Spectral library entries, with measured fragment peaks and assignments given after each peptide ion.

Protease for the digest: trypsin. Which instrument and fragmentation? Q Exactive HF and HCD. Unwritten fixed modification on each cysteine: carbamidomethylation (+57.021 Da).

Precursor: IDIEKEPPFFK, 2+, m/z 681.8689
[
MZ: 101.262, abundance: 2;
MZ: 111.866, abundance: 3;
MZ: 120.081, abundance: 28, annotation: Imm-F;
MZ: 122.291, abundance: 2;
MZ: 129.102, abundance: 30, annotation: y1-H2O;
MZ: 130.086, abundance: 16, annotation: y1-NH3;
MZ: 136.076, abundance: 10;
MZ: 145.426, abundance: 3;
MZ: 147.113, abundance: 29, annotation: y1;
MZ: 175.119, abundance: 3;
MZ: 183.112, abundance: 2;
MZ: 194.663, abundance: 2;
MZ: 201.124, abundance: 23, annotation: a2;
MZ: 212.048, abundance: 3;
MZ: 215.139, abundance: 6, annotation: int(IE-CO);
MZ: 229.118, abundance: 46, annotation: b2;
MZ: 240.133, abundance: 18, annotation: int(EK-H2O);
MZ: 243.134, abundance: 14, annotation: int(IE);
MZ: 258.146, abundance: 9, annotation: int(EK);
MZ: 276.170, abundance: 4, annotation: y2-H2O;
MZ: 294.181, abundance: 34, annotation: y2;
MZ: 302.073, abundance: 13;
MZ: 342.203, abundance: 20, annotation: b3;
MZ: 358.162, abundance: 10, annotation: int(DIE);
MZ: 443.248, abundance: 4, annotation: a4;
MZ: 446.749, abundance: 3, annotation: y7++;
MZ: 471.245, abundance: 18, annotation: b4;
MZ: 500.274, abundance: 3, annotation: int(IEKE);
MZ: 502.267, abundance: 3, annotation: y8-H2O++;
MZ: 507.261, abundance: 5;
MZ: 511.268, abundance: 4, annotation: y8++;
MZ: 538.304, abundance: 12, annotation: y4;
MZ: 567.812, abundance: 32, annotation: y9++;
MZ: 592.298, abundance: 3;
MZ: 617.339, abundance: 3;
MZ: 625.327, abundance: 31, annotation: y10++;
MZ: 635.354, abundance: 100, annotation: y5;
MZ: 672.862, abundance: 4, annotation: parent-H2O++;
MZ: 710.369, abundance: 4, annotation: b6-H2O;
MZ: 728.378, abundance: 23, annotation: b6;
MZ: 746.387, abundance: 17, annotation: y6-H2O;
MZ: 764.399, abundance: 23, annotation: y6;
MZ: 833.465, abundance: 3;
MZ: 892.500, abundance: 28, annotation: y7;
MZ: 893.484, abundance: 13;
MZ: 1003.517, abundance: 4, annotation: y8-H2O;
MZ: 1021.539, abundance: 32, annotation: y8;
MZ: 1022.311, abundance: 3;
MZ: 1069.559, abundance: 11, annotation: b9;
MZ: 1134.618, abundance: 12, annotation: y9;
MZ: 1216.633, abundance: 4, annotation: b10;
MZ: 1249.649, abundance: 3, annotation: y10;
MZ: 1250.661, abundance: 3, annotation: y10 isotope
]
Reliability: 99%